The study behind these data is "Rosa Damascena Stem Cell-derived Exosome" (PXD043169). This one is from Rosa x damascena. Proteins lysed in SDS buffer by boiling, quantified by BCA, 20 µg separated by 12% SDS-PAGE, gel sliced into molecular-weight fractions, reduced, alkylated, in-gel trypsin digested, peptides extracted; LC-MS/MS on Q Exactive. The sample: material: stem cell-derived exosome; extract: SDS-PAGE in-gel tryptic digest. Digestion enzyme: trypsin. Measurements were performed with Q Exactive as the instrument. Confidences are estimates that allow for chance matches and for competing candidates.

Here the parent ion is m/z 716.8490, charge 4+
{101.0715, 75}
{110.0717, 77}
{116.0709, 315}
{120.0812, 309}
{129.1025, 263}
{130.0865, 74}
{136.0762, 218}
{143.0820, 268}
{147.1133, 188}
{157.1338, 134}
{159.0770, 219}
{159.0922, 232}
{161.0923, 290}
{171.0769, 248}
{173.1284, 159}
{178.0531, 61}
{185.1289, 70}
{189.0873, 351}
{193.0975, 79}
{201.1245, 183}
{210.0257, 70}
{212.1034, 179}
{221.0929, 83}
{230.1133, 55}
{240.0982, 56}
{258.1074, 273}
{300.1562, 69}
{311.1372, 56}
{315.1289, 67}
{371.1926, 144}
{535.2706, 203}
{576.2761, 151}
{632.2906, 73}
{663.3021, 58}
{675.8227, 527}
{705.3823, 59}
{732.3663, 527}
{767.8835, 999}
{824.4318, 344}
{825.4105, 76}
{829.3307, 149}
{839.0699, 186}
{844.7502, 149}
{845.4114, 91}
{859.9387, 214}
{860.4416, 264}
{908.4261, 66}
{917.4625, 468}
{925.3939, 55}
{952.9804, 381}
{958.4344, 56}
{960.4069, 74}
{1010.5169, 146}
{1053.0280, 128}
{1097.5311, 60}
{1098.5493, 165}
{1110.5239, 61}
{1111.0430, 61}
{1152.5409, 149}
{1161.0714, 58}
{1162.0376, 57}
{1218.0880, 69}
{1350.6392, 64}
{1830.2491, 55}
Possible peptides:
  STSGPNTDSLADALAIAQHH[Carbamidomethyl]DAVTGTEK, unlikely, 25%
  STSGPNTDSLADALAIAQH[Carbamidomethyl]HDAVTGTEK, unlikely, 25%
  STSGPNTDSLADALAIAQHHD[Carbamidomethyl]AVTGTEK, unlikely, 25%
Localization is not certain.
Measured neutral mass: 2863.367 Da
Peak labels (top candidate):
767.8835  y14++
675.8227  y12++
732.3663  y13++
917.4625  y17++
952.9804  y18++
189.0873  b2
824.4318  y15++
161.0923  a2
258.1074  b3-H2O
860.4416  y16++ 13C
129.1025  y1-H2O
171.0769  b2-H2O
159.0770  int. TG
859.9387  y16++
535.2706  y5
147.1133  y1
201.1245  int. SL
212.1034  int. PN
173.1284  int. SL-CO
576.2761  y10++
844.7502  y24+++
829.3307  b9-H2O
371.1926  int. LADA
157.1338  int. LA-CO
1053.0280  y20++
110.0717  immonium H
101.0715  immonium Q
130.0865  y1-NH3
185.1289  int. LA
1218.0880  y23++
300.1562  int. LAD
315.1289  b4-H2O
1350.6392  y12
705.3823  y7
1161.0714  y22++